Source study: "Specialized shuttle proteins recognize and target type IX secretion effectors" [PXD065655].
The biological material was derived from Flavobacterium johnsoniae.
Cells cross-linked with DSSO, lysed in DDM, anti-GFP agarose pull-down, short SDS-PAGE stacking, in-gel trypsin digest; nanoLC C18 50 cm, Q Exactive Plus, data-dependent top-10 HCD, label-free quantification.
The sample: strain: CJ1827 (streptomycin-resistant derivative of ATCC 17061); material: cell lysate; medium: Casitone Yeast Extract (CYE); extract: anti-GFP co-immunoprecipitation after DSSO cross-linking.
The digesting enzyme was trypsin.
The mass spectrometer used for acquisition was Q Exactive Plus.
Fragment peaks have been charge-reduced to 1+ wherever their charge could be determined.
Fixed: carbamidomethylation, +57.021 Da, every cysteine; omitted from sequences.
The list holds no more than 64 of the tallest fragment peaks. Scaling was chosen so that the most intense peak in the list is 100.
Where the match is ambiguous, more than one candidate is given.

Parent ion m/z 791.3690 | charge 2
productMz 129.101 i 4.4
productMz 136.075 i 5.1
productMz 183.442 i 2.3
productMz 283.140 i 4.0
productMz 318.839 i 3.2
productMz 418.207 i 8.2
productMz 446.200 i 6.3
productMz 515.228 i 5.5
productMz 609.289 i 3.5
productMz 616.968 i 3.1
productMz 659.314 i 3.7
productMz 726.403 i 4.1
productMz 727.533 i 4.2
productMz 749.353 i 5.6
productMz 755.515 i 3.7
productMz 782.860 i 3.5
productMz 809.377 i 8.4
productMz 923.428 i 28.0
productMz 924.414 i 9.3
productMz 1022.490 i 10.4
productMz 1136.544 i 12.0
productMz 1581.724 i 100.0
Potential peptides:
* KN[Ammonia-loss]GYNVNAEESAFR - 35%
Peak assignments:
Y immonium 136.075
b3 283.140
a4 418.207
b4 446.200
y5 609.289
b6 659.314
p-NH3 2+ 782.860
y7 809.377
y8 923.428
y9 1022.490
y10 1136.544
p 1581.724